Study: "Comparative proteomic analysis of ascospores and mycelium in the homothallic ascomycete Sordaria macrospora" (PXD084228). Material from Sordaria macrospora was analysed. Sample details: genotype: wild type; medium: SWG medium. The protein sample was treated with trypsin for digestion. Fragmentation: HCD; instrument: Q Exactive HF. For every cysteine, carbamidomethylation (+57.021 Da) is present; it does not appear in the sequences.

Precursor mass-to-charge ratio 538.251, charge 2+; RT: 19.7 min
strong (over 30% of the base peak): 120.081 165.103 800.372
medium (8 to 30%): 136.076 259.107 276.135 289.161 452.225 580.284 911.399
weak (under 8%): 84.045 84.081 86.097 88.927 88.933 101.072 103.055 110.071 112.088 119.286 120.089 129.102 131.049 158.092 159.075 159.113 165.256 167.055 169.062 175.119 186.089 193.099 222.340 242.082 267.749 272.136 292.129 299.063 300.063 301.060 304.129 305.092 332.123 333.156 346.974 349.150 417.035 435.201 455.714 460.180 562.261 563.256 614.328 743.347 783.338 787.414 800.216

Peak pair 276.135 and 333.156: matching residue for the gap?
With a residue mass of 57.021, glycine (G) matches the gap of 57.021.

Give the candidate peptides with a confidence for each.
FQGYQYGGR
Confidence: very strong

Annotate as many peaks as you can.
{"immonium F": 120.081, "y7": 800.372, "y4": 452.225, "b2": 276.135, "y5": 580.284, "b2-NH3": 259.107, "y3": 289.161, "immonium Y": 136.076, "y8-NH3": 911.399, "y6": 743.347, "y1": 175.119, "y5-NH3": 563.256, "int(QG)": 186.089, "int(QGY)": 349.150, "b3": 333.156, "y1-NH3": 158.092, "immonium Q": 101.072, "y4-NH3": 435.201, "immonium Q-NH3": 84.045, "y7-NH3": 783.338, "y3-NH3": 272.136, "int(YQ)": 292.129, "immonium R-NH3": 112.088}

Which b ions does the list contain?
b2 and b3.

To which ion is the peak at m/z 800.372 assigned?
For m/z 800.372, the assignment is y7: the last 7 residues (GYQYGGR), charge 1+.